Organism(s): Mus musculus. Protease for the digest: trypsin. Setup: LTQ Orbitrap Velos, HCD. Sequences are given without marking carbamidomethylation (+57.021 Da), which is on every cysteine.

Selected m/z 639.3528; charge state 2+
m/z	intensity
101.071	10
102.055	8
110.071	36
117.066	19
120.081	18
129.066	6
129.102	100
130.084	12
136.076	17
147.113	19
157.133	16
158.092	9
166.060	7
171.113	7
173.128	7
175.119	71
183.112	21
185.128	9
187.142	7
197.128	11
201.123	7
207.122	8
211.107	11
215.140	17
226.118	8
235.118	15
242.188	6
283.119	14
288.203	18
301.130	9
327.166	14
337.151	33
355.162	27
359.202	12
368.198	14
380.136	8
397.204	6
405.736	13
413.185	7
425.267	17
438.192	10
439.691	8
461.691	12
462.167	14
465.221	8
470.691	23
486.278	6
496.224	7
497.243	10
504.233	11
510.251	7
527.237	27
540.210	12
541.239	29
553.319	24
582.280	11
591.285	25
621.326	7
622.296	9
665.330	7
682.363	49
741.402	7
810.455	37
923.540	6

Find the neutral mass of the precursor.
1276.691 Da, i.e. (m/z − 1.00728) × 2.

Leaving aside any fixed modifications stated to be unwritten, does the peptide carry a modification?
Yes. To be listed: cyclisation to pyroglutamate on the N-terminus.

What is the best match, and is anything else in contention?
{"(pyro)-QVGSLKEQHLR": "99%"}

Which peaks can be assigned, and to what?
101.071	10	imm Q
102.055	8	imm E
110.071	36	imm H
117.066	19	?
120.081	18	?
129.066	6	?
129.102	100	?
130.084	12	?
136.076	17	?
147.113	19	?
157.133	16	?
158.092	9	y1-NH3
166.060	7	?
171.113	7	?
173.128	7	?
175.119	71	y1
183.112	21	a2
185.128	9	?
187.142	7	?
197.128	11	?
201.123	7	?
207.122	8	?
211.107	11	b2
215.140	17	?
226.118	8	?
235.118	15	?
242.188	6	?
283.119	14	?
288.203	18	y2
301.130	9	?
327.166	14	a4
337.151	33	b4-H2O
355.162	27	b4
359.202	12	?
368.198	14	?
380.136	8	?
397.204	6	?
405.736	13	y6++
413.185	7	?
425.267	17	y3
438.192	10	?
439.691	8	?
461.691	12	?
462.167	14	?
465.221	8	?
470.691	23	?
486.278	6	?
496.224	7	?
497.243	10	?
504.233	11	?
510.251	7	?
527.237	27	?
540.210	12	?
541.239	29	?
553.319	24	y4
582.280	11	?
591.285	25	?
621.326	7	?
622.296	9	?
665.330	7	y5-NH3
682.363	49	y5
741.402	7	?
810.455	37	y6
923.540	6	y7

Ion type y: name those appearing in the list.
y1, y2, y3, y4, y5, y6 and y7.

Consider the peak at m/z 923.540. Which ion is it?
That's y7 at m/z 923.540, in other words the last 7 residues (LKEQHLR), charge 1+.